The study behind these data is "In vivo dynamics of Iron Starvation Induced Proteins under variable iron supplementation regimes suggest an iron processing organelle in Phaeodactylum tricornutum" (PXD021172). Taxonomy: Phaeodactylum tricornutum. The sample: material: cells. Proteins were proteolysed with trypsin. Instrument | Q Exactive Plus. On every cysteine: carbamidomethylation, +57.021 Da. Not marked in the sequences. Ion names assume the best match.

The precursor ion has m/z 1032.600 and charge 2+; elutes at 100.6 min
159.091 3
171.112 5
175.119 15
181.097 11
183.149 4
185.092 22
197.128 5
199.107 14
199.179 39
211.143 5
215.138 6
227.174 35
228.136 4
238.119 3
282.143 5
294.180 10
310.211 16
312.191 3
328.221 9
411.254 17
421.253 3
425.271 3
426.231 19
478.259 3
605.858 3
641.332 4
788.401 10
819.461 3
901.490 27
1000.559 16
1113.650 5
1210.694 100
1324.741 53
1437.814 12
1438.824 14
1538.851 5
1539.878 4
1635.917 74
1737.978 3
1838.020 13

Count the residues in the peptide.
A total of 18 residues.

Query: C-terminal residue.
Arginine, written R.

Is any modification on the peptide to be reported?
Modifications to report: none.

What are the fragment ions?
175.119 -> y1; 421.253 -> y3; 641.332 -> y5; 788.401 -> y6; 901.490 -> y7; 1000.559 -> y8; 1113.650 -> y9; 1210.694 -> y10; 605.858 -> y10^2+; 1324.741 -> y11; 1437.814 -> y12; 1538.851 -> y13; 1635.917 -> y14; 1838.020 -> y16; 227.174 -> b2; 328.221 -> b3; 310.211 -> b3-H2O; 411.254 -> b4-H2O; 199.179 -> a2; 171.112 -> int. TP-CO; 181.097 -> int. TP-H2O; 183.149 -> int. PI-CO; 197.128 -> int. IT-H2O; 199.107 -> int. TP; 211.143 -> int. PI; 215.138 -> int. IT; 294.180 -> int. PTL-H2O; 312.191 -> int. PTL; 426.231 -> int. PTLN; 1438.824 -> y12 M+1

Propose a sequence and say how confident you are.
LITTPTLNPIVIFGYVFR [0.99]

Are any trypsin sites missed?
There are none.

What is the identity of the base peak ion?
m/z 1210.694 represents y10, namely the last 10 residues (PIVIFGYVFR), charge 1+.